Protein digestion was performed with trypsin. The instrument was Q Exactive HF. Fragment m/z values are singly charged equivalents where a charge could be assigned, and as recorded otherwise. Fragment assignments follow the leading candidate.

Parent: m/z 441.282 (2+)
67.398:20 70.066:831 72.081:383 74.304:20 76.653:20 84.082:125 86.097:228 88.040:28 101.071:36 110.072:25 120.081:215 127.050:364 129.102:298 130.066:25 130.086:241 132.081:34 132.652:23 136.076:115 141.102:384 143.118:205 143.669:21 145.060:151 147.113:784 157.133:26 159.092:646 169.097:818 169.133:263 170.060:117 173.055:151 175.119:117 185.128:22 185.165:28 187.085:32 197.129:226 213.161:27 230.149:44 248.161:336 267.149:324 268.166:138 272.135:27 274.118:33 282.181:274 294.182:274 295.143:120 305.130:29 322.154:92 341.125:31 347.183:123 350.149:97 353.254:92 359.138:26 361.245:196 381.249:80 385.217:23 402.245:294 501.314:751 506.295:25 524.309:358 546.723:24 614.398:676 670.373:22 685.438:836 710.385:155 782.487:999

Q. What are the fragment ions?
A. 175.119 y1 +R; 402.245 y3 +LN; 501.314 y4 +V; 614.398 y5 +I; 685.438 y6 +A; 782.487 y7 +P; 197.129 b2 +VP; 268.166 b3 +A; 381.249 b4 +I; 272.135 y2-NH3; 385.217 y3-NH3; 169.133 a2; 353.254 a4; 141.102 internal-PA-CO; 157.133 internal-AI-CO; 169.097 internal-PA; 185.128 internal-AI; 185.165 internal-IV-CO; 213.161 internal-IV; 282.181 internal-PAI; 70.066 imm. P; 72.081 imm. V; 86.097 imm. L/I

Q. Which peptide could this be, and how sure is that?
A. VPAIVLNR (almost certain)

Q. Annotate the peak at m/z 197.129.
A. m/z 197.129, ion b2, the first 2 residues (VP), charge 1+.

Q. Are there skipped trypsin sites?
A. No.

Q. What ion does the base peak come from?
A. The m/z 782.487 peak is y7, meaning the last 7 residues (PAIVLNR), charge 1+.